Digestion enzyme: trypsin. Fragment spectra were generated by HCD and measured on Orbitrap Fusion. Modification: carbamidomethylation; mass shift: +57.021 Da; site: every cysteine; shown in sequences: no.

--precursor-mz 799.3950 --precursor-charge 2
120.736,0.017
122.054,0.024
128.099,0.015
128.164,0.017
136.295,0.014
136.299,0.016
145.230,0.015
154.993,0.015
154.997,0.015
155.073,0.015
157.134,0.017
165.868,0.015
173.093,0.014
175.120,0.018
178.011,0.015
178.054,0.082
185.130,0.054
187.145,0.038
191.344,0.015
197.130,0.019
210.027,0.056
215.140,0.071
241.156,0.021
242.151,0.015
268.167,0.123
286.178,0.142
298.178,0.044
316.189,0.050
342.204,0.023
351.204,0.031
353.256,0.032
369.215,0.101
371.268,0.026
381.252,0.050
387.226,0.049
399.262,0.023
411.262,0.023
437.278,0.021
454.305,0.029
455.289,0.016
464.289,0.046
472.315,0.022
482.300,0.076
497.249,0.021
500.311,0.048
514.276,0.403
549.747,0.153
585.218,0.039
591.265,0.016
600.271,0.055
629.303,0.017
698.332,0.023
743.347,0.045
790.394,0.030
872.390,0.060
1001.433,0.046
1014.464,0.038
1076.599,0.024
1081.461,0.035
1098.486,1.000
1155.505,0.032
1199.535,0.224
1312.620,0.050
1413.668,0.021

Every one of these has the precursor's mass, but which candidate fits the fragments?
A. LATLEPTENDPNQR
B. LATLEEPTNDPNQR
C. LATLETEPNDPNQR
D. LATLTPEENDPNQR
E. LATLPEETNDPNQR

LATLTPEENDPNQR (D).

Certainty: near certain
Interpreted peaks: 175.120 y1, 514.276 y4, 629.303 y5, 743.347 y6, 872.390 y7, 1001.433 y8, 1098.486 y9, 549.747 y9^2+, 1199.535 y10, 600.271 y10^2+, 1312.620 y11, 1413.668 y12, 185.130 b2, 286.178 b3, 399.262 b4, 500.311 b5, 497.249 y4-NH3, 1081.461 y9-NH3, 591.265 y10-H2O^2+, 698.332 y12-H2O^2+, 268.167 b3-H2O, 381.252 b4-H2O, 482.300 b5-H2O, 157.134 a2, 371.268 a4, 472.315 a5, 790.394 parent-H2O^2+, 173.093 AT internal, 187.145 TL-CO internal, 197.130 TL-H2O internal, 215.140 TL internal, 298.178 TLT-H2O internal, 316.189 TLT internal, 387.226 ATLT internal, 585.218 PEEND internal